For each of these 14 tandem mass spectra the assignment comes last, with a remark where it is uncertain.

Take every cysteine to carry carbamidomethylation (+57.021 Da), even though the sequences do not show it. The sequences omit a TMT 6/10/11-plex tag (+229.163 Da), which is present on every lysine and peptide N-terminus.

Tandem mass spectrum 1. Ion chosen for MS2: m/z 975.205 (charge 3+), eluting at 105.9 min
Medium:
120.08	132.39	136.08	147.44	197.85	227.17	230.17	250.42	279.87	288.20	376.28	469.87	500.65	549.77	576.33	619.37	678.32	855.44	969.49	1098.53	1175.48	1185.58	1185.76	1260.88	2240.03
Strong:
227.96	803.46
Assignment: YLGYENEQEVLLVDLLPSWGK
Confidence in the match: high
Close rivals: none close
Backbone bonds with an ion: 6 of 20 | From protein: Survival motor neuron protein (Smn, Q9VV74) | Taxon: Drosophila melanogaster | Observed mass: 2922.593 Da
Peak annotations: 376.28 = y1 +K, 619.37 = y3 +WG, 803.46 = y5 +PS, 855.44 = b5, 969.49 = b6 +N, 1098.53 = b7 +E, 136.08 = Imm-Y, 230.17 = intact tag

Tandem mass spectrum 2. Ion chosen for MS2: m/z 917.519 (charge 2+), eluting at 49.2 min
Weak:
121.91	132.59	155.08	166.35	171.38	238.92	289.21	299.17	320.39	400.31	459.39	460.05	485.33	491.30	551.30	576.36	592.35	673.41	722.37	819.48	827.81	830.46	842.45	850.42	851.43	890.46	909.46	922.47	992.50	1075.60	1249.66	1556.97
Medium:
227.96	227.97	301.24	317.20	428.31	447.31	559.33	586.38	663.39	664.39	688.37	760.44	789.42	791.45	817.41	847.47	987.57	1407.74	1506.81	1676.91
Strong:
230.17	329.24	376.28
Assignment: VVGTSSSPVGASEAK
Confidence in the match: very high
Close rivals: none close
Backbone bonds with an ion: 12 of 14 | From protein: Probable ATP-dependent RNA helicase DDX56 (Ddx56, Q9VRI0) | Taxon: Drosophila melanogaster | Observed mass: 1833.023 Da
Peak annotations: 376.28 = y1 +K, 447.31 = y2 +A, 576.36 = y3 +E, 663.39 = y4 +S, 791.45 = y6 +GA, 987.57 = y8 +PV, 329.24 = b1 +V, 428.31 = b2 +V, 485.33 = b3 +G, 586.38 = b4 +T, 673.41 = b5 +S, 760.44 = b6 +S, 847.47 = b7 +S, 559.33 = y3-NH3, 301.24 = a1, 400.31 = a2, 819.48 = a7, 230.17 = intact tag

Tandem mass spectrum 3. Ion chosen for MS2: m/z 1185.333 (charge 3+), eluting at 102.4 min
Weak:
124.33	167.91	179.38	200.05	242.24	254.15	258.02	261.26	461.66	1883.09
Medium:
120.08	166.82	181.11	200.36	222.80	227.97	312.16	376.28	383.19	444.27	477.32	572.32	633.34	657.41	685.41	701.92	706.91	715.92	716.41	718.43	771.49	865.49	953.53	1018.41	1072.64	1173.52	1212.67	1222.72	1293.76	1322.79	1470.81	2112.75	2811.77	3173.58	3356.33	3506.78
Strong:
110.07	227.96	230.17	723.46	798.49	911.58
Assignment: VDQLLLPVDAHIADNQLSGIFLNDFVTK
Confidence in the match: high
Close rivals: none close
Backbone bonds with an ion: 13 of 27 | From protein: EG:8D8.1 protein (fs(1)N, O76904) | Taxon: Drosophila melanogaster | Observed mass: 3552.977 Da
Peak annotations: 376.28 = y1 +K, 477.32 = y2 +T, 723.46 = y4 +FV, 1212.67 = y8, 444.27 = b2 +VD, 572.32 = b3 +Q, 685.41 = b4 +L, 798.49 = b5 +L, 911.58 = b6 +L, 1222.72 = b9 +PVD, 1293.76 = b10 +A, 715.92 = b11++ +H, 865.49 = b14++ +IAD, 706.91 = b11-H2O++, 657.41 = a4, 312.16 = internal-PVD, 383.19 = internal-PVDA, 633.34 = internal-PVDAHI, 110.07 = Imm-H, 120.08 = Imm-F, 230.17 = intact tag, 716.41 = b11++ M+1

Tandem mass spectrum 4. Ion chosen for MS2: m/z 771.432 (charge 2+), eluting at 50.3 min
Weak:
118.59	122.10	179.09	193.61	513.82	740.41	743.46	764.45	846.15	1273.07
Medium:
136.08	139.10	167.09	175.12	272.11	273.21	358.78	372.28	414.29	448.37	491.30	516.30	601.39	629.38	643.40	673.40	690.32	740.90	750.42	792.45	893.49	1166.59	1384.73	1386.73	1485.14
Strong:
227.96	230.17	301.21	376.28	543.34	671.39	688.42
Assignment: ATNLYTSADK
Confidence in the match: very high
Close rivals: none close
Backbone bonds with an ion: 7 of 9 | From protein: Ctr9, isoform A (Ctr9, Q7K0X3) | Taxon: Drosophila melanogaster | Observed mass: 1540.849 Da
Peak annotations: 376.28 = y1 +K, 491.30 = y2 +D, 750.42 = y5 +TSA, 301.21 = b1 +A, 516.30 = b3 +TN, 629.38 = b4 +L, 792.45 = b5 +Y, 893.49 = b6 +T, 1166.59 = b9 +SAD, 273.21 = a1, 601.39 = a4, 764.45 = a5, 136.08 = Imm-Y, 230.17 = intact tag

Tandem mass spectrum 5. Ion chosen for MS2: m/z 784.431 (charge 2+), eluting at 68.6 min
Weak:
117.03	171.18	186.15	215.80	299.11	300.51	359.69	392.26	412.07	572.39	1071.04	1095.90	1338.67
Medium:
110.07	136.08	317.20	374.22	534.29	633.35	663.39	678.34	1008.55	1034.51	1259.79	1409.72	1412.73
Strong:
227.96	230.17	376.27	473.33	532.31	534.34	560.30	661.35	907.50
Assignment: SGWTPFEGTK
Confidence in the match: very high
Close rivals: none close
Backbone bonds with an ion: 7 of 9 | From protein: Multifunctional protein r (r, P05990) | Taxon: Drosophila melanogaster | Observed mass: 1566.847 Da
Peak annotations: 376.27 = y1 +K, 534.34 = y3 +GT, 663.39 = y4 +E, 907.50 = y6 +PF, 1008.55 = y7 +T, 317.20 = b1 +S, 374.22 = b2 +G, 560.30 = b3 +W, 661.35 = b4 +T, 1034.51 = b7 +PFE, 532.31 = a3, 633.35 = a4, 230.17 = intact tag

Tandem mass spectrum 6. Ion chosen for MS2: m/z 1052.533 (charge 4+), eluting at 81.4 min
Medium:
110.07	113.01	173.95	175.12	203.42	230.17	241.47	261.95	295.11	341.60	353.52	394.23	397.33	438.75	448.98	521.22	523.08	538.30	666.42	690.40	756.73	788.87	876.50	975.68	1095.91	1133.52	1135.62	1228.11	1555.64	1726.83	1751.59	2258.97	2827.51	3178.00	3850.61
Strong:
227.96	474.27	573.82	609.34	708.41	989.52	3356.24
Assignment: YLTTPAAQAAVYAASSASSQQAISNAVNDHGPNNFATIR
Confidence in the match: low
Close rivals: none close
Observed mass: 4206.103 Da
Peak annotations: 175.12 = y1 +R, 989.52 = y9, 1726.83 = y16, 708.41 = b4, 876.50 = b6 +PA, 690.40 = b4-H2O, 110.07 = Imm-H, 230.17 = intact tag

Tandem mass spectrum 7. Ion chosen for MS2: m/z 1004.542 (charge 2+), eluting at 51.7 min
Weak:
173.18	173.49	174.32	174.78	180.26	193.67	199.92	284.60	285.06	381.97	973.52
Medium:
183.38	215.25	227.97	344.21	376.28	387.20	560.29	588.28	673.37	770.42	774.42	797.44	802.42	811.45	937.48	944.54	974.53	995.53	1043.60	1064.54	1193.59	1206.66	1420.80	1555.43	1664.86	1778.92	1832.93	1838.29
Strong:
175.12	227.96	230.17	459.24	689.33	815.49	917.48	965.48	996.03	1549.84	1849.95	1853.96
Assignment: NDETLYVEAKPDR
Confidence in the match: very high
Close rivals: none close
Backbone bonds with an ion: 10 of 12 | From protein: Actin-related protein 2/3 complex subunit 2 (Arpc2, Q9VIM5) | Taxon: Drosophila melanogaster | Observed mass: 2007.069 Da
Peak annotations: 175.12 = y1 +R, 387.20 = y3 +PD, 815.49 = y5 +AK, 944.54 = y6 +E, 1043.60 = y7 +V, 1206.66 = y8 +Y, 1420.80 = y10 +TL, 1549.84 = y11 +E, 1664.86 = y12 +D, 344.21 = b1 +N, 459.24 = b2 +D, 588.28 = b3 +E, 689.33 = b4 +T, 802.42 = b5 +L, 965.48 = b6 +Y, 1064.54 = b7 +V, 1193.59 = b8 +E, 811.45 = b10++ +AK, 917.48 = b12++ +PD, 560.29 = a3, 774.42 = a5, 937.48 = a6, 995.53 = precursor-H2O++, 996.03 = precursor-NH3++, 230.17 = intact tag

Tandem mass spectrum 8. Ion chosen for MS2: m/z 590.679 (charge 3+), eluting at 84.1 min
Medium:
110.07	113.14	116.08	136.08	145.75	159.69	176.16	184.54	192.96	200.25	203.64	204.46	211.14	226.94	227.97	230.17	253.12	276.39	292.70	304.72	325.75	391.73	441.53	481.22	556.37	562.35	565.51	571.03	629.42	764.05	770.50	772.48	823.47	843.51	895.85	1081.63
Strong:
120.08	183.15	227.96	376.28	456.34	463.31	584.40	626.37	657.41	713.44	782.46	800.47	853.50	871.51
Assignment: VINTIMGSVYSK
Confidence in the match: very high
Close rivals: none close
Backbone bonds with an ion: 6 of 11 | From protein: Tubulin gamma-1 chain (gammaTub23C, P23257) | Taxon: Drosophila melanogaster | Observed mass: 1769.015 Da
Peak annotations: 376.28 = y1 +K, 463.31 = y2 +S, 626.37 = y3 +Y, 556.37 = b3 +VIN, 657.41 = b4 +T, 770.50 = b5 +I, 629.42 = a4, 136.08 = Imm-Y, 230.17 = intact tag

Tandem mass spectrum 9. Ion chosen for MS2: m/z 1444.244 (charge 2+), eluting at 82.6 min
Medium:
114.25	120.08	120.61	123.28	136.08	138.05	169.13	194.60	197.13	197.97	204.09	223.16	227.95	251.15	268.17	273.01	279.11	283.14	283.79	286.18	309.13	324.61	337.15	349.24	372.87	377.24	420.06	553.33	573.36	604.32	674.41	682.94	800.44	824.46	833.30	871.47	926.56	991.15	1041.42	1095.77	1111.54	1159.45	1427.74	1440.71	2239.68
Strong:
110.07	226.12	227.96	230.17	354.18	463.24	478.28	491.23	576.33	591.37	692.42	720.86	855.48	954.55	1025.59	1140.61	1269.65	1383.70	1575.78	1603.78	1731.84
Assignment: FTITYVADENGYQPQGAHLPVAPVA
Confidence in the match: very high
Close rivals: none close
Backbone bonds with an ion: 16 of 24 | From protein: Larval cuticle protein 65Ab1 (Lcp65Ab1, C0HL62) | Taxon: Drosophila melanogaster | Observed mass: 2886.473 Da
Peak annotations: 286.18 = y3 +PVA, 553.33 = y6 +PVA, 377.24 = b1 +F, 478.28 = b2 +T, 591.37 = b3 +I, 692.42 = b4 +T, 855.48 = b5 +Y, 954.55 = b6 +V, 1025.59 = b7 +A, 1140.61 = b8 +D, 1269.65 = b9 +E, 1383.70 = b10 +N, 1440.71 = b11 +G, 1603.78 = b12 +Y, 1731.84 = b13 +Q, 1111.54 = b18++, 268.17 = y3-H2O, 573.36 = b3-H2O, 674.41 = b4-H2O, 349.24 = a1, 926.56 = a6, 1575.78 = a12, 169.13 = internal-PV-CO, 197.13 = internal-PV, 223.16 = internal-HL-CO, 226.12 = internal-QP, 251.15 = internal-HL, 283.14 = internal-PQG, 354.18 = internal-QPQ, 491.23 = internal-PQGAH, 604.32 = internal-PQGAHL, 110.07 = Imm-H, 120.08 = Imm-F, 136.08 = Imm-Y, 230.17 = intact tag

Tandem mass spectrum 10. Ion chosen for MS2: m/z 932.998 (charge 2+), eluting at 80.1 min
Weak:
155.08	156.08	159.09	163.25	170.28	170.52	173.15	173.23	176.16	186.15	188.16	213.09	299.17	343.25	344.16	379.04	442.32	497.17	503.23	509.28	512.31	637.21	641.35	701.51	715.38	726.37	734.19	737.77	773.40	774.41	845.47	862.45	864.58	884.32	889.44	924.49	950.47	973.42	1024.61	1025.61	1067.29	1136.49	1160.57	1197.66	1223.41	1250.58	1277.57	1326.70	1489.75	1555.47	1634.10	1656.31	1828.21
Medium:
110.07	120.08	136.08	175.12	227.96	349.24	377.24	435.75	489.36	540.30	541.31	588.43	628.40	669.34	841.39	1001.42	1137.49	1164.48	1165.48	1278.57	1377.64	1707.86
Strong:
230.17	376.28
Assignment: FYEGDCYIVLK
Confidence in the match: very high
Close rivals: none close
Backbone bonds with an ion: 10 of 10 | From protein: Protein flightless-1 (fliI, Q24020) | Taxon: Drosophila melanogaster | Observed mass: 1863.981 Da
Peak annotations: 376.28 = y1 +K, 489.36 = y2 +L, 588.43 = y3 +V, 701.51 = y4 +I, 864.58 = y5 +Y, 1024.61 = y6 +C, 377.24 = b1 +F, 540.30 = b2 +Y, 669.34 = b3 +E, 726.37 = b4 +G, 841.39 = b5 +D, 1001.42 = b6 +C, 1164.48 = b7 +Y, 1277.57 = b8 +I, 349.24 = a1, 512.31 = a2, 641.35 = a3, 973.42 = a6, 1136.49 = a7, 924.49 = precursor-NH3++, 120.08 = Imm-F, 136.08 = Imm-Y, 230.17 = intact tag

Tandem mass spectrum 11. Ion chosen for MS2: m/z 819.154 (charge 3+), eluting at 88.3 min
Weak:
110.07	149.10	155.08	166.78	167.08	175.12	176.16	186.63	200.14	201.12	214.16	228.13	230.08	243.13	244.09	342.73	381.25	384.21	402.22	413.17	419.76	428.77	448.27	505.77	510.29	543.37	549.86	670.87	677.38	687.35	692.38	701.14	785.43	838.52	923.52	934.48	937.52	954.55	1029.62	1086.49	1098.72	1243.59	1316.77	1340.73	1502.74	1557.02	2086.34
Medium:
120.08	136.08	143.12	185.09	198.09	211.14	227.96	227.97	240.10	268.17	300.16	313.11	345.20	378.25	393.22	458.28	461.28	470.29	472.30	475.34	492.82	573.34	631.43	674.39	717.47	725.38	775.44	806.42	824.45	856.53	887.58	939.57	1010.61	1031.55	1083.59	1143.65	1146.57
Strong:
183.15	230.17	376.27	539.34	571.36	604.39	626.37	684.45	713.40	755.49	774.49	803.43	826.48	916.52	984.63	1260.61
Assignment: DLIIATTADQSLPIGIEVK
Confidence in the match: very high
Close rivals: none close
Backbone bonds with an ion: 14 of 18 | From protein: Nuclear pore membrane glycoprotein 210 (Gp210, A1Z6H7) | Taxon: Drosophila melanogaster | Observed mass: 2454.440 Da
Peak annotations: 376.27 = y1 +K, 475.34 = y2 +V, 604.39 = y3 +E, 717.47 = y4 +I, 774.49 = y5 +G, 887.58 = y6 +I, 984.63 = y7 +P, 492.82 = y7++, 345.20 = b1 +D, 458.28 = b2 +L, 571.36 = b3 +I, 684.45 = b4 +I, 755.49 = b5 +A, 856.53 = b6 +T, 1143.65 = b9 +TAD, 838.52 = b6-H2O, 939.57 = b7-H2O, 1010.61 = b8-H2O, 1340.73 = b11-H2O, 543.37 = a3, 268.17 = internal-PIG, 300.16 = internal-GIE, 381.25 = internal-LPIG, 510.29 = internal-PIGIE, 230.17 = intact tag

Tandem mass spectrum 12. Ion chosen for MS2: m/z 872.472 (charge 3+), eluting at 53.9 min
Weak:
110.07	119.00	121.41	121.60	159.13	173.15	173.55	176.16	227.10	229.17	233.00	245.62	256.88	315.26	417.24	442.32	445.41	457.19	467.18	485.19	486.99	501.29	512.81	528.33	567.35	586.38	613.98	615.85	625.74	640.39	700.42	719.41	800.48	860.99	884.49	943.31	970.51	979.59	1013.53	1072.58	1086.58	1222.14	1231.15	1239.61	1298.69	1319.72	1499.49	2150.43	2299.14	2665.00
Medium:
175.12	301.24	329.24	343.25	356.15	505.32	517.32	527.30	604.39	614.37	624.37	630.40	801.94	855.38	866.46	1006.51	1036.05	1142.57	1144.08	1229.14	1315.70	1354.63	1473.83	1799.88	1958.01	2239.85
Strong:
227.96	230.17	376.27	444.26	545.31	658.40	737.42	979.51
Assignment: VDTIPEEEPENGKDVEK
Confidence in the match: very high
Close rivals: none close
Backbone bonds with an ion: 13 of 16 | From protein: Acinus, isoform A (Acn, Q9VJ12) | Taxon: Drosophila melanogaster | Observed mass: 2614.394 Da
Peak annotations: 376.27 = y1 +K, 505.32 = y2 +E, 604.39 = y3 +V, 719.41 = y4 +D, 567.35 = y6++ +GK, 624.37 = y7++ +N, 1473.83 = y9 +PE, 737.42 = y9++, 801.94 = y10++ +E, 866.46 = y11++ +E, 1958.01 = y13 +PE, 979.51 = y13++, 1036.05 = y14++ +I, 1086.58 = y15++ +T, 1144.08 = y16++ +D, 329.24 = b1 +V, 444.26 = b2 +D, 545.31 = b3 +T, 658.40 = b4 +I, 884.49 = b6 +PE, 1013.53 = b7 +E, 1142.57 = b8 +E, 1006.51 = b14++, 586.38 = y3-H2O, 615.85 = y7-NH3++, 970.51 = y13-H2O++, 527.30 = b3-H2O, 640.39 = b4-H2O, 301.24 = a1, 517.32 = a3, 630.40 = a4, 227.10 = internal-PE, 356.15 = internal-PEE, 485.19 = internal-PEEE, 230.17 = intact tag

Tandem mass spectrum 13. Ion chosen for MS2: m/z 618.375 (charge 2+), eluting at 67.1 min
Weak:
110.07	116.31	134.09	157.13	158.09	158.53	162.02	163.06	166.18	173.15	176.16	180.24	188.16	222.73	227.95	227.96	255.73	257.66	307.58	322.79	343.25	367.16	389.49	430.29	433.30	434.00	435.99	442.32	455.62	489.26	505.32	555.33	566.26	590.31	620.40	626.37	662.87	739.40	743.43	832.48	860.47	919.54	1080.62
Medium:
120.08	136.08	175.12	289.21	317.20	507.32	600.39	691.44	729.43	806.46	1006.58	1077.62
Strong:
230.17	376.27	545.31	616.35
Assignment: SLDALMK
Confidence in the match: very high
Close rivals: none close
Backbone bonds with an ion: 6 of 6 | From protein: Myosin-VIIa (ck, Q9V3Z6) | Taxon: Drosophila melanogaster | Observed mass: 1234.735 Da
Peak annotations: 376.27 = y1 +K, 507.32 = y2 +M, 620.40 = y3 +L, 691.44 = y4 +A, 806.46 = y5 +D, 919.54 = y6 +L, 317.20 = b1 +S, 430.29 = b2 +L, 545.31 = b3 +D, 616.35 = b4 +A, 729.43 = b5 +L, 860.47 = b6 +M, 289.21 = a1, 832.48 = a6, 230.17 = intact tag

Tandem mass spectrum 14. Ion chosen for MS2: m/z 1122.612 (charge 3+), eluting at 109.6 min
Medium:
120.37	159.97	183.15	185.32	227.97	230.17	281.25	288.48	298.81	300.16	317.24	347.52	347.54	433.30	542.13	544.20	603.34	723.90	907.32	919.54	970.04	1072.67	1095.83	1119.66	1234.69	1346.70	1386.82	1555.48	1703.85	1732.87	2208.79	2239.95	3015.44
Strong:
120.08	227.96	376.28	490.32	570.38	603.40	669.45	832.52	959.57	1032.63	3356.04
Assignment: GLGLVYSISDSGSQSDLANSLLDQLIGGK
Confidence in the match: very high
Close rivals: none close
Backbone bonds with an ion: 14 of 28 | From protein: Proteasome-associated protein ECM29 homolog (CG8858, Q9V677) | Taxon: Drosophila melanogaster | Observed mass: 3364.814 Da
Peak annotations: 376.28 = y1 +K, 433.30 = y2 +G, 490.32 = y3 +G, 603.40 = y4 +I, 959.57 = y7 +DQL, 1072.67 = y8 +L, 1386.82 = y11 +NSL, 570.38 = b4, 669.45 = b5 +V, 832.52 = b6 +Y, 919.54 = b7 +S, 1032.63 = b8 +I, 1119.66 = b9 +S, 1234.69 = b10 +D, 300.16 = internal-DLA, 230.17 = intact tag

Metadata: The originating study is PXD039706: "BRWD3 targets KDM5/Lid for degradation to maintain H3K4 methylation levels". organism=Drosophila melanogaster. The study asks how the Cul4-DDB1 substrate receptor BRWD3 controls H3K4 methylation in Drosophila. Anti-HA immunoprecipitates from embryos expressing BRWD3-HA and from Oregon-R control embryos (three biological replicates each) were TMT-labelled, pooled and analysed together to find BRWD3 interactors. The sample was digested using trypsin. Instrument: Orbitrap Fusion; fragmentation: HCD.